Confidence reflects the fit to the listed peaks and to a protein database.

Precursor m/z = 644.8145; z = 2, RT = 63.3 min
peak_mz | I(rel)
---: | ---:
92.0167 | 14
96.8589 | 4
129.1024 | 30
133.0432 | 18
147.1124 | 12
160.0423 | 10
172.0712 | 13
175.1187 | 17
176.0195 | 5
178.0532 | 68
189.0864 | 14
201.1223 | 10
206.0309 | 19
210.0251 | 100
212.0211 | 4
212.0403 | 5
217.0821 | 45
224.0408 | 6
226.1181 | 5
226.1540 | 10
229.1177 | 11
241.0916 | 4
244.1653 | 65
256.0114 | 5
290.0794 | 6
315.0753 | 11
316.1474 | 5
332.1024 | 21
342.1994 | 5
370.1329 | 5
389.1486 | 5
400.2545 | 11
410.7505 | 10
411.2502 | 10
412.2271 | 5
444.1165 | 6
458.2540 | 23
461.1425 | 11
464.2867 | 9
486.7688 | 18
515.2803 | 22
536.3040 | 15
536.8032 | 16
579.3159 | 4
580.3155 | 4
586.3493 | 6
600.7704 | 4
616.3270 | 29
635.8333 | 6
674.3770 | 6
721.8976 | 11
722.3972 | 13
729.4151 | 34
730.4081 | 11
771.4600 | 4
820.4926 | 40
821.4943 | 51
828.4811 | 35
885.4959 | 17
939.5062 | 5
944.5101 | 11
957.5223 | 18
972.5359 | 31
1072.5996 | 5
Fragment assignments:
y1 +K	147.1124
y2 +P	244.1653
y4 +GV	400.2545
y5 +N(+0.98)	515.2803
y6 +T	616.3270
y7 +L	729.4151
y8 +V	828.4811
y9 +E	957.5223
b2 +NG	172.0712
b3 +C(+57.02)	332.1024
b4 +E	461.1425
y1-18	129.1024
y2-18	226.1540
y9-18	939.5062
b3-17	315.0753
b4-17	444.1165
internal EVL	342.1994
internal C(+57.02)EV	389.1486
immonium C(cam)	133.0432
Rank 1: NGC(+57.02)EVLTN(+0.98)GVPK
Confidence in the match: near certain
Elemental formula: C53H89N15O20S | Cleavages seen: 9 of 11 | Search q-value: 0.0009 | Order taken from the database: N1-G2, G9-V10

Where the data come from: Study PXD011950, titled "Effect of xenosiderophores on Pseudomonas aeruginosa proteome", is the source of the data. Taxon: Pseudomonas aeruginosa PAO1. Conditions of this sample: strain: PAO1; material: cell lysate; medium: iron-starvation medium. The peptides come from proteins digested with trypsin. MS instrument: Q Exactive.